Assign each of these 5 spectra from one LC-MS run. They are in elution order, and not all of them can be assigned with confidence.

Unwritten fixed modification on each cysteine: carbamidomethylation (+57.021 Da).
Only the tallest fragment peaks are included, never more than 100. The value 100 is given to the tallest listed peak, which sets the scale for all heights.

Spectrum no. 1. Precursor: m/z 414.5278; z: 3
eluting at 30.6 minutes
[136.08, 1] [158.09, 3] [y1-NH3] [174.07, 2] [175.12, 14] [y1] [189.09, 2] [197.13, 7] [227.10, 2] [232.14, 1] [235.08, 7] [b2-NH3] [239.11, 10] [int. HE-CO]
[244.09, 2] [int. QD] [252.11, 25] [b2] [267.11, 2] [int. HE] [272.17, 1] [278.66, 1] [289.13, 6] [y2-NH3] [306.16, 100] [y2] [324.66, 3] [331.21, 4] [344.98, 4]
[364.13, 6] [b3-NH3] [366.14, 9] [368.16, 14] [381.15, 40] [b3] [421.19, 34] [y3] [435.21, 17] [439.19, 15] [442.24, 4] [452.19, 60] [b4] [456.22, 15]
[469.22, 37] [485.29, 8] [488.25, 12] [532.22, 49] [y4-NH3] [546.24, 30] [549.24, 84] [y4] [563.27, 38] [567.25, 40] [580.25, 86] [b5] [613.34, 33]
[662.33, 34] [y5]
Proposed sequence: NHEAQIQDMR
Est. probability: 0.99
Precursor mass error: -0.2 ppm; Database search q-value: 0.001; Protein's organism: Homo sapiens

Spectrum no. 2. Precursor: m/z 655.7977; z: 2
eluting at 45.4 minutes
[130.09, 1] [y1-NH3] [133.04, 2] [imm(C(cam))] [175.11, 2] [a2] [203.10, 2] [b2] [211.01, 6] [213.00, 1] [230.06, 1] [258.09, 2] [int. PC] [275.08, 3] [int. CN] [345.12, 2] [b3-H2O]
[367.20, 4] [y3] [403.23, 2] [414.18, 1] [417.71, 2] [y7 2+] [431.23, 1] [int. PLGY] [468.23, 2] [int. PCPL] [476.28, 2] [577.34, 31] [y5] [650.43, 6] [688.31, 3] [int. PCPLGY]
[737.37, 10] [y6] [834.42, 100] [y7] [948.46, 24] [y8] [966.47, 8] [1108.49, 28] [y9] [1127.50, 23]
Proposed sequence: TTCNPCPLGYK
Est. probability: 0.99
Precursor mass error: +1.0 ppm; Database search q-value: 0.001; Protein's organism: Homo sapiens

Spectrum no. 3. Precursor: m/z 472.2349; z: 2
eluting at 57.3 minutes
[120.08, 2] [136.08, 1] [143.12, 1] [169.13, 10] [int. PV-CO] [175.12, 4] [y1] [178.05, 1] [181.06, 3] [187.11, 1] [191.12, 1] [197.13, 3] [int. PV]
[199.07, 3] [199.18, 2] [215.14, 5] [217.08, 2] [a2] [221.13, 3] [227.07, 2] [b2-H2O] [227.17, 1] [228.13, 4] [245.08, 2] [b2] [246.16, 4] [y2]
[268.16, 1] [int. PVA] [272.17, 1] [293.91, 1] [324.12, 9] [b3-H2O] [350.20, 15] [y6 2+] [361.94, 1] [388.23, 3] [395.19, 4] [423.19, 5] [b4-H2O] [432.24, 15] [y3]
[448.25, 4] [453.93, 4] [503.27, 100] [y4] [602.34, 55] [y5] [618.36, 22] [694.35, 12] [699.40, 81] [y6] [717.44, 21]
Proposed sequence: EDPVAWAR
Est. probability: 0.99
Precursor mass error: -0.7 ppm; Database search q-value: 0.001; Protein's organism: Homo sapiens

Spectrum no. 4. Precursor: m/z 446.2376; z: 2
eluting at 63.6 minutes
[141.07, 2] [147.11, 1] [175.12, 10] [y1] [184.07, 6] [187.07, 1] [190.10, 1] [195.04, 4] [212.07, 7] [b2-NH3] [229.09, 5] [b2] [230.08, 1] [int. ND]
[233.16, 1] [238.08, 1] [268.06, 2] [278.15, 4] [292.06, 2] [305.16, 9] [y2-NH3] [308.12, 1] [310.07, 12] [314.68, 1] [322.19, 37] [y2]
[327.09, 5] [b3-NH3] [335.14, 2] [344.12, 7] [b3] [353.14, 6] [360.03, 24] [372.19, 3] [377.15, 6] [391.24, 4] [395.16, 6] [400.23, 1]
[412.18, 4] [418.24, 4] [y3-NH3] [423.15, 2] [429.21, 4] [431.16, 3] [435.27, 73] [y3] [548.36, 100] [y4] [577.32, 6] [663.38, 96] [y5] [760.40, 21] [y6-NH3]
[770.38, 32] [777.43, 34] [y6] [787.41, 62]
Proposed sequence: NNDLLFR
Est. probability: 0.99
Precursor mass error: -0.4 ppm; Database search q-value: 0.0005

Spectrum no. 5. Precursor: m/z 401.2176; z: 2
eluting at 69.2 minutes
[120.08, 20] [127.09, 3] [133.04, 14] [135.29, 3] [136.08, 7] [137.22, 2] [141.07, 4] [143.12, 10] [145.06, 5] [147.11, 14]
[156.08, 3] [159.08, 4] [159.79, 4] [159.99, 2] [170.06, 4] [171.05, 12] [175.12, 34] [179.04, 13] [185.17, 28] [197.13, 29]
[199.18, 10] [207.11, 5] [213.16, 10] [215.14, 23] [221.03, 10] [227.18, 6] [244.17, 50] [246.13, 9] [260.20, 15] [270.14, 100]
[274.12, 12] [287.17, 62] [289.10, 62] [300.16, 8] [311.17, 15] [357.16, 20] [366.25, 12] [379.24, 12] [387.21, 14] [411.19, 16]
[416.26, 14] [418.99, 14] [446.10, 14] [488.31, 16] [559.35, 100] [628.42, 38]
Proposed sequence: unknown

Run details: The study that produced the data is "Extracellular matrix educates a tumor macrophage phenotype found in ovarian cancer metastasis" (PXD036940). The sample was sourced from Homo sapiens. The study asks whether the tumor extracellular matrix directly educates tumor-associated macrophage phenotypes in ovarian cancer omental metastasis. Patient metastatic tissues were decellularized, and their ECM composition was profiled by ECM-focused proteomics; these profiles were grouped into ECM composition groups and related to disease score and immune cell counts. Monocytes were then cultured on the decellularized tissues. Sample conditions: clinical group: ovarian cancer metastasis; extract: ECM enrichment, urea solubilization, trypsin digest. Protein digestion was performed with trypsin. Mass spectrometer used: Q Exactive.